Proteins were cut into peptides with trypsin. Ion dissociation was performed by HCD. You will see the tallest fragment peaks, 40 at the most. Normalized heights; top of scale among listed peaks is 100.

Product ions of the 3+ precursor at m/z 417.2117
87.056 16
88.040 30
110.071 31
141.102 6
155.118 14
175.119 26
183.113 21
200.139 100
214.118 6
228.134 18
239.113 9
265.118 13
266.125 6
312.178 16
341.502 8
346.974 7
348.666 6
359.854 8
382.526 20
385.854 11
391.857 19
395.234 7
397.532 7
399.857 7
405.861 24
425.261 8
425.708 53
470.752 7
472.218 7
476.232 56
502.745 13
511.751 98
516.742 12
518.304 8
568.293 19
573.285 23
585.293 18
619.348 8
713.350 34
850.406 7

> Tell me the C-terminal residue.
Arginine (R).

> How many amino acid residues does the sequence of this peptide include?
The peptide is 10 residues long.

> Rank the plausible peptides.
NLATHQC[Carbamidomethyl]LHR (prob. 99%)

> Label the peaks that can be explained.
  87.056 a1
  110.071 H immonium
  175.119 y1
  200.139 a2
  228.134 b2
  239.113 internal TH
  266.125 internal HQ
  312.178 y2
  341.502 y8+++
  348.666 y5-NH3++
  425.261 y3
  425.708 y6++
  476.232 y7++
  502.745 y8-H2O++
  511.751 y8++
  568.293 y9++
  585.293 y4
  713.350 y5
  850.406 y6